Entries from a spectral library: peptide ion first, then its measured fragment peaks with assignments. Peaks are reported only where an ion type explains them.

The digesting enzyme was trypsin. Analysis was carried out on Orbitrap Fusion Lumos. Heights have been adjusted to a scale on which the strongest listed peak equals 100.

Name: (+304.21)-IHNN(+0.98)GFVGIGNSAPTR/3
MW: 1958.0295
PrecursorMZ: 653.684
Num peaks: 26
110.07 42 imm H
278.18 31 b2^2+
305.21 17 whole tag
335.20 65 b3^2+
356.19 31 y3-17
373.22 21 y3
390.30 28 a1
392.72 51 b4^2+
418.30 96 b1
421.23 93 b5^2+
494.76 48 b6^2+
527.36 7 a2
544.30 16 b7^2+
555.36 50 b2
572.80 31 b8^2+
628.30 7 y6-17
645.33 21 y6
669.40 9 b3
702.35 83 y7
815.44 21 y8
841.45 9 b5
872.46 100 y9
971.53 24 y10
1118.59 12 y11
1175.61 31 y12
1290.65 7 y13
Assignment confidence: 99%